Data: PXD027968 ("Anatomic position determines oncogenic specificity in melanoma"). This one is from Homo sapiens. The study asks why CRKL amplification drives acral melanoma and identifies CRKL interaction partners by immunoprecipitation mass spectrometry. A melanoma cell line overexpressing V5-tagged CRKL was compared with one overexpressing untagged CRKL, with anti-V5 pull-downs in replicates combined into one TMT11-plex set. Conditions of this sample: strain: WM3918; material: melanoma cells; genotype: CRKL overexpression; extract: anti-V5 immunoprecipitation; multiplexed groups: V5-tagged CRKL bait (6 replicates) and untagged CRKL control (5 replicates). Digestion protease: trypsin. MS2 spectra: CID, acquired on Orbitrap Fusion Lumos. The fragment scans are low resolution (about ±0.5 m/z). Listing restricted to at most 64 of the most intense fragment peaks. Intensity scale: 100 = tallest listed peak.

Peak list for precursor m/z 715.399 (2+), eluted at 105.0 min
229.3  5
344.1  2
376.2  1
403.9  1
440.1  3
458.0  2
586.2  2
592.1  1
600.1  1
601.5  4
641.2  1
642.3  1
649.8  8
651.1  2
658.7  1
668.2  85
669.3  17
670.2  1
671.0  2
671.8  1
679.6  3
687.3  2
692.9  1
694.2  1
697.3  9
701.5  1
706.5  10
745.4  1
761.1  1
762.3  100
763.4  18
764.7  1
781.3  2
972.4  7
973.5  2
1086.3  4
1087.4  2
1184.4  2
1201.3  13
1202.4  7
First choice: [TMT6plex]-FANSLPINDPL (almost certain, 99%)
Modifications: a TMT 6/10/11-plex tag on the N-terminus; Molecular formula: C63[13C]4H105N14[15N]O19; Monoisotopic mass: 1428.7816 Da; Bond coverage: 5 of 10; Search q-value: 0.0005; From protein: Protein transport protein Sec16A (SEC16A, O15027); Protein positions: 1665-1675; Taxon: Homo sapiens; Peptide ends: one end was not made by the enzyme; Order taken from the database: F1-S4, P6-I7, P10-L11
Fragment assignments:
y2+: 229.3
y3+: 344.1
y4+: 458.0
y6+: 668.2
y7+: 781.3
b5+: 762.3
b7+: 972.4
b8+: 1086.3
b9+: 1201.3
y4-H2O+: 440.1
y6-NH3+: 651.1
parent-H2O++: 706.5
y6+ iso1: 669.3
b5+ iso1: 763.4
b7+ iso1: 973.5
b8+ iso1: 1087.4
b9+ iso1: 1202.4